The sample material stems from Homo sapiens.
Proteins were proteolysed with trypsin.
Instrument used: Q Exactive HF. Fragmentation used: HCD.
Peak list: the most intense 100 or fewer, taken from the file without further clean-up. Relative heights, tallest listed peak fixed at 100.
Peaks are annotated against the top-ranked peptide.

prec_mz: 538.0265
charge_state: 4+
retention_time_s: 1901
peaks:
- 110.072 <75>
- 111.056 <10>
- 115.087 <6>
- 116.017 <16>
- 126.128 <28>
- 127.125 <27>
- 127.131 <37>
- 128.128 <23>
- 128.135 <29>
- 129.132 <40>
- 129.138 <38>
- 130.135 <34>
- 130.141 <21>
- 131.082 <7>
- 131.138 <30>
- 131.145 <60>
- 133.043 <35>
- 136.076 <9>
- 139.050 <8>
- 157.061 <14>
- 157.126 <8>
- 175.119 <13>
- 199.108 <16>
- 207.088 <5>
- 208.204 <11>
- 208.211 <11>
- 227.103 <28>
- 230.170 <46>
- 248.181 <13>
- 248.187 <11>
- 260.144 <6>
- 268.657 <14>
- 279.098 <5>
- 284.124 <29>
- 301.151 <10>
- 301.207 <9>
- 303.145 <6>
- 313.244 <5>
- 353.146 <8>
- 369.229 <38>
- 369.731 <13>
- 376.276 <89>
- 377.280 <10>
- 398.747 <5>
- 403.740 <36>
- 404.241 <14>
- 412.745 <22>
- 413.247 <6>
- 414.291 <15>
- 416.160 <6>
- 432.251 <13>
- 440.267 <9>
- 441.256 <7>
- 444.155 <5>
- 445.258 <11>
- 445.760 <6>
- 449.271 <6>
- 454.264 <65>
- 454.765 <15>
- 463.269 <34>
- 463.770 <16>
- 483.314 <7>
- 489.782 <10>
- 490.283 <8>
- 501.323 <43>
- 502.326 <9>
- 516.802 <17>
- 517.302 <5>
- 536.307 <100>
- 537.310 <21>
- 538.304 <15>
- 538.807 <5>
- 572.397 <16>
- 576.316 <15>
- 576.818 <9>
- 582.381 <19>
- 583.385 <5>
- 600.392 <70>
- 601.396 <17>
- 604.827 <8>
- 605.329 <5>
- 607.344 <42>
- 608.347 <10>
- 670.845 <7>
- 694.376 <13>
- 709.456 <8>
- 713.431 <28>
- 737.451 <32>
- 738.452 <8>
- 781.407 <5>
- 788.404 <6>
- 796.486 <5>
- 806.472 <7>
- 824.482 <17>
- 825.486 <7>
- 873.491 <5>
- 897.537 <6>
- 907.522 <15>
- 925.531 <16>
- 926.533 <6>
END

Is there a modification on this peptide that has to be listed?
Yes. Modification(s): a TMT 6/10/11-plex tag on the N-terminus, carbamidomethylation on C11, carbamidomethylation on C15 and a TMT 6/10/11-plex tag on K16.

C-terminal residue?
It is lysine (K).

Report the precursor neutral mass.
2148.077 Da = 4 × (m/z − 1.00728).

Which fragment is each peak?
376.28 y1, 536.31 y2, 268.66 y2^2+, 607.34 y3, 694.38 y4, 781.41 y5, 301.21 b1, 414.29 b2, 501.32 b3, 600.39 b4, 737.45 b5, 369.23 b5^2+, 824.48 b6, 412.75 b6^2+, 925.53 b7, 463.27 b7^2+, 576.32 b9^2+, 604.83 b10^2+, 260.14 y2-NH3^2+, 483.31 b3-H2O, 582.38 b4-H2O, 806.47 b6-H2O, 403.74 b6-H2O^2+, 907.52 b7-H2O, 454.26 b7-H2O^2+, 572.40 a4, 709.46 a5, 796.49 a6, 897.54 a7, 199.11 TP internal, 227.10 PE internal, 284.12 PEG internal, 444.16 PEGC[Carbamidomethyl] internal, 110.07 Imm-H, 133.04 Imm-C(cam), 230.17 tag ion, 126.13 reporter, 127.13 reporter, 127.13 reporter, 128.13 reporter, 128.14 reporter, 129.13 reporter, 129.14 reporter, 130.14 reporter, 130.14 reporter, 131.14 reporter, 131.15 reporter, 369.73 b5^2+ M+1, 377.28 y1 M+1, 404.24 b6-H2O^2+ M+1, 413.25 b6^2+ M+1, 454.77 b7-H2O^2+ M+1, 463.77 b7^2+ M+1, 502.33 b3 M+1, 537.31 y2 M+1, 576.82 b9^2+ M+1, 583.39 b4-H2O M+1, 601.40 b4 M+1, 605.33 b10^2+ M+1, 608.35 y3 M+1, 738.45 b5 M+1, 825.49 b6 M+1, 926.53 b7 M+1

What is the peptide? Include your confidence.
[TMT6plex]-AISVHSTPEGC[Carbamidomethyl]SSAC[Carbamidomethyl]K[TMT6plex] 99%

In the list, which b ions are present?
b1, b2, b3, b4, b5, b6, b7, b9 and b10.

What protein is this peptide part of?
Insulin-like growth factor 2 mRNA-binding protein 1 (IGF2BP1, Q9NZI8), residues 243 to 258.

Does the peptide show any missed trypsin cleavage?
None were missed.